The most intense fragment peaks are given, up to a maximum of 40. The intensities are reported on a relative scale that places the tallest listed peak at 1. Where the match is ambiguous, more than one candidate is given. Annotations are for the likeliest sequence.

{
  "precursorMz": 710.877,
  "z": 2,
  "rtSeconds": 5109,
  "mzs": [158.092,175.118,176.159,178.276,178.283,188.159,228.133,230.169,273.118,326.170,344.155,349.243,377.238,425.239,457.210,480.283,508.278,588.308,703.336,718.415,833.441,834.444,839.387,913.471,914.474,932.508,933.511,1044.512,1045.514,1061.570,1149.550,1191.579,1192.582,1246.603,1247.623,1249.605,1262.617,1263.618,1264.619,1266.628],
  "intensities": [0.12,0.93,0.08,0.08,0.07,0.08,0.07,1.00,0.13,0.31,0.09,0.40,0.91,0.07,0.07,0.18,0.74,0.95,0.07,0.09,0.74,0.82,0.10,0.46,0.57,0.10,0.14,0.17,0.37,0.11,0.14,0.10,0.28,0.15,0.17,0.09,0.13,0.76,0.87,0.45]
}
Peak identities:
| m/z | ion |
|---|---|
| 175.118 | y1 +R |
| 588.308 | y5 |
| 703.336 | y6 +D |
| 913.471 | y8 +PL |
| 1044.512 | y9 +M |
| 377.238 | b1 +[TMT6plex]-F |
| 508.278 | b2 +M |
| 718.415 | b4 +PL |
| 833.441 | b5 +D |
| 932.508 | b6 +V |
| 158.092 | y1-NH3 |
| 273.118 | y2-NH3 |
| 344.155 | y3-NH3 |
| 349.243 | a1 |
| 480.283 | a2 |
| 228.133 | internal-VQ |
| 326.170 | internal-PLD |
| 425.239 | internal-PLDV |
| 457.210 | internal-MPLD |
| 230.169 | tag ion |
Top candidate: [TMT6plex]-FMPLDVQADR
Confidence in the match: 99%
Modifications: a TMT 6/10/11-plex tag on the N-terminus
Chemical formula: C60[13C]4H102N15[15N]O18S
Calculated mass: 1419.7383 Da
Matched intensity: 58%
Backbone bonds with an ion: 6 of 9
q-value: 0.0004
Precursor neutral mass: 1419.739 Da
Order not shown by the fragments: P3-L4, Q7-D9

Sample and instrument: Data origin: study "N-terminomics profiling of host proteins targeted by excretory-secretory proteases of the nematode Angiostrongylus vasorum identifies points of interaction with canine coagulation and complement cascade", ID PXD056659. The study's record names Canis lupus familiaris and Angiostrongylus vasorum. The sample: material: serum; health: healthy; tmt channels: Angiostrongylus vasorum ESP-treated and PBS control, 5 dogs each; extract: post-polymer N-terminal peptides (TAILS). Digestion enzyme: trypsin. Instrument and fragmentation method: Orbitrap Fusion Lumos, HCD.